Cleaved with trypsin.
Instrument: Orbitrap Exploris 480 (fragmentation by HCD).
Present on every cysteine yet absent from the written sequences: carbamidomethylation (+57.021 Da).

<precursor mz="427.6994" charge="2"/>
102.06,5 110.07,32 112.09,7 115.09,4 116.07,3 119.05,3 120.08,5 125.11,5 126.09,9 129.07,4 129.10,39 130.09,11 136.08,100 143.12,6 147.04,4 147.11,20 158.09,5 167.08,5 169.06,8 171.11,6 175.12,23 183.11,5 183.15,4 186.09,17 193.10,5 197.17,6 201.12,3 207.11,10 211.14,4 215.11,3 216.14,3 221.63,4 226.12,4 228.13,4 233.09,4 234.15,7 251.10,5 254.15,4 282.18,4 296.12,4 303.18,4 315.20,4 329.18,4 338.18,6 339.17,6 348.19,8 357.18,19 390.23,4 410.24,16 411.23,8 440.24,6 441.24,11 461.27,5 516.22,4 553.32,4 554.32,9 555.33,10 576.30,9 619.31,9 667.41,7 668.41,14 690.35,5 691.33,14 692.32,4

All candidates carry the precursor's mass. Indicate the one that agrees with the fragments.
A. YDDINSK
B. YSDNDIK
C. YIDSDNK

Best fit: A
A count of matched b and y ions gives 6 for A, 3 for B and 2 for C.

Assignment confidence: near certain
Matched peaks:
m/z 147.11: y1 +K
m/z 234.15: y2 +S
m/z 348.19: y3 +N
m/z 461.27: y4 +I
m/z 576.30: y5 +D
m/z 691.33: y6 +D
m/z 129.10: y1-H2O
m/z 130.09: y1-NH3
m/z 216.14: y2-H2O
m/z 251.10: a2
m/z 136.08: immonium Y